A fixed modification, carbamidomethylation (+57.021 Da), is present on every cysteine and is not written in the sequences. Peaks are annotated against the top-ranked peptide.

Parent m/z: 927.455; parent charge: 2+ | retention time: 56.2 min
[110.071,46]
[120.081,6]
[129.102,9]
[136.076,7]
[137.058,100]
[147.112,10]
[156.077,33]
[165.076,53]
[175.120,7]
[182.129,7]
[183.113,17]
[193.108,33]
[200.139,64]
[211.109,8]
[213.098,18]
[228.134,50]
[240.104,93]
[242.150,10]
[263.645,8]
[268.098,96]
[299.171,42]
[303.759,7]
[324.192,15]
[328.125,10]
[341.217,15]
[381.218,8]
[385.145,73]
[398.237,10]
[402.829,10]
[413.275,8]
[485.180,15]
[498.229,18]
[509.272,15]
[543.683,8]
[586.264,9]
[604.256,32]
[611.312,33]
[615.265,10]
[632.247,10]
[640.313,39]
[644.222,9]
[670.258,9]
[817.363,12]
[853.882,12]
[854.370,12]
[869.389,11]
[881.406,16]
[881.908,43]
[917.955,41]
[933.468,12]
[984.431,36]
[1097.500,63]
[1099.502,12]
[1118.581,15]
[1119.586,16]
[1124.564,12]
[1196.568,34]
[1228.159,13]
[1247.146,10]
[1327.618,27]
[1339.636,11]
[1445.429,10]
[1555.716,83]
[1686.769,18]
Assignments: 156.077 y1+ +H | 213.098 y2+ +G | 328.125 y3+ +D | 385.145 y4+ +G | 498.229 y5+ +L | 611.312 y6+ +L | 869.389 y8+ +EE | 984.431 y9+ +D | 1097.500 y10+ +I | 1196.568 y11+ +V | 1327.618 y12+ +M | 228.134 b2+ +QV | 341.217 b3+ +L | 398.237 b4+ +G | 211.109 b2-NH3+ | 324.192 b3-NH3+ | 381.218 b4-NH3+ | 509.272 b5-NH3+ | 640.313 b6-NH3+ | 200.139 a2+ | 917.955 prec-H2O++ | 299.171 int LGQ | 110.071 imm. H
Peptide: QVLGQMVIDEELLGDGH at M+1 (uncertain); or QVLGQ[Deamidated]MVIDEELLGDGH (outside chance)
Either deamidation, or the instrument picked a heavier isotope.
Protein's organism: Homo sapiens

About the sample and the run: The sample comes from Homo sapiens. The data were collected using HCD fragmentation.